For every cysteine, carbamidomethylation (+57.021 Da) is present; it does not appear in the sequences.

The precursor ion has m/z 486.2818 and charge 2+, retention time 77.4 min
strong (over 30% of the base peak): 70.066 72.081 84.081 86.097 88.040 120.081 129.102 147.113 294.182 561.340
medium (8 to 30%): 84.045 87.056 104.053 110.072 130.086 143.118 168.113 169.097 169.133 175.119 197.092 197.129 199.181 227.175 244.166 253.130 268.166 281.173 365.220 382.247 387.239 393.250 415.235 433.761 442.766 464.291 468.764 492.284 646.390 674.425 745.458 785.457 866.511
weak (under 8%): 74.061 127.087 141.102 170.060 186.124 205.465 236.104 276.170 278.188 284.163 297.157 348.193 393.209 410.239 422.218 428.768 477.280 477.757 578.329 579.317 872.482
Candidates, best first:
1. N[Ammonia-loss]VTLPAVFK: medium
Observed mass: 970.549 Da
Ions assigned:
- y1, 147.113
- y2, 294.182
- y3, 393.250
- y4, 464.291
- y5, 561.340
- y5++, 281.173
- y6, 674.425
- b2, 197.092
- b6, 579.317
- y1-H2O, 129.102
- y1-NH3, 130.086
- y2-H2O, 276.170
- y8-H2O++, 428.768
- a2, 169.097
- precursor-H2O++, 477.280
- internal PAV, 268.166
- internal PAVF, 415.235
- P immonium, 70.066
- V immonium, 72.081
- T immonium, 74.061
- K-NH3 immonium, 84.081
- L/I immonium, 86.097
- F immonium, 120.081

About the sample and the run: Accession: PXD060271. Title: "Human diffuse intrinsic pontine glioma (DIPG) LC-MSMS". The sample originates from Homo sapiens. Digestion of the proteins employed trypsin. Run on Q Exactive HF, fragmented with HCD.